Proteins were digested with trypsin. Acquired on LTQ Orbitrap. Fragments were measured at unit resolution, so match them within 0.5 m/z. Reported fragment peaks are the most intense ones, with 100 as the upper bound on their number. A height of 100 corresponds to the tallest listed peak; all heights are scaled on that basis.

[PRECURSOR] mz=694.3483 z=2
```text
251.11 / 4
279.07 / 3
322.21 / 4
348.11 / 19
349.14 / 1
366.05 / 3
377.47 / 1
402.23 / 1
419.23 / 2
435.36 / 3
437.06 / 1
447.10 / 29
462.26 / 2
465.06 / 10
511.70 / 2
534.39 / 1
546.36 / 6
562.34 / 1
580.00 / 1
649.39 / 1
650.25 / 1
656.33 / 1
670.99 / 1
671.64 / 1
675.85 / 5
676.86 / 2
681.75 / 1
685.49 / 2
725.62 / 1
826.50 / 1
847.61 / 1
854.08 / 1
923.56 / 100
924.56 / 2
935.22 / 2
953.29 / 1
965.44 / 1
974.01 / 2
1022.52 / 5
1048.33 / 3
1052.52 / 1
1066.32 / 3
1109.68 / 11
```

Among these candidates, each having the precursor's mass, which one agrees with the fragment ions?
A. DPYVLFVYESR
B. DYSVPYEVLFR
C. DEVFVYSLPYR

Candidate B: DYSVPYEVLFR.

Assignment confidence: 0.99
Annotation: 923.56 (y7) | 447.10 (b4-H2O) | 348.11 (b3-H2O) | 1109.68 (y9) | 465.06 (b4) | 546.36 (y9-H2O++) | 1022.52 (y8) | 251.11 (a2) | 322.21 (y2) | 279.07 (b2) | 366.05 (b3) | 435.36 (y3) | 1066.32 (b9) | 1048.33 (b9-H2O) | 462.26 (y7++) | 924.56 (y7 isotope)